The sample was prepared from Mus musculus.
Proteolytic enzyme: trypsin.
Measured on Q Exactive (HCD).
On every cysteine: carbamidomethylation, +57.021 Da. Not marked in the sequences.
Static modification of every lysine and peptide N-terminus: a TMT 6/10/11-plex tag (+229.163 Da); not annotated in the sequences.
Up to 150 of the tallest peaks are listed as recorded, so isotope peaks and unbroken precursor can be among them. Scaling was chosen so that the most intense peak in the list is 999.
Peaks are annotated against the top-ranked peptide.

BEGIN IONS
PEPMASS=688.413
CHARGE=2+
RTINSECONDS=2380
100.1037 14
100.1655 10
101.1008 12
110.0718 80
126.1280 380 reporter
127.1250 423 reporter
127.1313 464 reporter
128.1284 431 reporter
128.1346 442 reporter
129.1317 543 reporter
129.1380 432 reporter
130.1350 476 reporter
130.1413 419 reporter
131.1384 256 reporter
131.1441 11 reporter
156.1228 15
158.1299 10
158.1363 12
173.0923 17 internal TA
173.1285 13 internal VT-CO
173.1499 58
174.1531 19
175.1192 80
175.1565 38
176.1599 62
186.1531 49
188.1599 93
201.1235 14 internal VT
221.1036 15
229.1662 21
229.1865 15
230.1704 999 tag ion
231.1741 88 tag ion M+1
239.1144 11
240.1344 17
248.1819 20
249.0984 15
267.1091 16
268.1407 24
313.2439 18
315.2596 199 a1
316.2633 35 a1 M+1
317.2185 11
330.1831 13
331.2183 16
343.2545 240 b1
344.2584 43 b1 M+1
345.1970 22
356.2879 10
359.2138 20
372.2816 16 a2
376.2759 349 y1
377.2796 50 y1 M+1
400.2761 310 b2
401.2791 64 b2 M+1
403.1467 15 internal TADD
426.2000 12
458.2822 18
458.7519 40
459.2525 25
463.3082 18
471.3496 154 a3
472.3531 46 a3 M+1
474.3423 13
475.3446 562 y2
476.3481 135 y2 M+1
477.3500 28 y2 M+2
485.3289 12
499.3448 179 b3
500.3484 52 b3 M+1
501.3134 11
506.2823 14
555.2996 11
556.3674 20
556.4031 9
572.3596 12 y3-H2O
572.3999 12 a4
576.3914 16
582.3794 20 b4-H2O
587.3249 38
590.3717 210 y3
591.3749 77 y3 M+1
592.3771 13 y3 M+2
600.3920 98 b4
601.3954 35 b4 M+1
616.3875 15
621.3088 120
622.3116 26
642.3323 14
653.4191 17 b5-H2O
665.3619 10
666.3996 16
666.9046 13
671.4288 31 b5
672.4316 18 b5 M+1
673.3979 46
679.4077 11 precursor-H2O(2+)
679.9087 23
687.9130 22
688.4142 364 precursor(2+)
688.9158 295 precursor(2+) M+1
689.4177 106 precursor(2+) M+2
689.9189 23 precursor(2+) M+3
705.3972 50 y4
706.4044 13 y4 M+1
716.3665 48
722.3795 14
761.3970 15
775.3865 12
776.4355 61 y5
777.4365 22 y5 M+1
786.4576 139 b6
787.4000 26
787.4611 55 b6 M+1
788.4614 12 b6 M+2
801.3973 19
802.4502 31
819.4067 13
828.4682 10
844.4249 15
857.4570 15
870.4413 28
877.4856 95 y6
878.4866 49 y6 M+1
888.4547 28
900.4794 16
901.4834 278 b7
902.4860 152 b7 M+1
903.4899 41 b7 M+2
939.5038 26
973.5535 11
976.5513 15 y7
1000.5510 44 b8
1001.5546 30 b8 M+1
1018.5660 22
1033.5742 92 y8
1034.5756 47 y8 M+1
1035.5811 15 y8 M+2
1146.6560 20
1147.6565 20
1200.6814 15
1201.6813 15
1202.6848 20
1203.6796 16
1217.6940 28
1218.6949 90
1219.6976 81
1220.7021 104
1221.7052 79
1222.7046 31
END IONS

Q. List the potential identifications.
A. LGVTADDVK (confidence 99%)

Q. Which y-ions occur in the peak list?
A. y1, y2, y3, y4, y5, y6, y7 and y8.

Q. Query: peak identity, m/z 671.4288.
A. Assignment for m/z 671.4288: b5, i.e. the first 5 residues (LGVTA), charge 1+.

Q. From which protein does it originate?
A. Malate dehydrogenase, cytoplasmic (Mdh1, P14152), residues 171 to 179.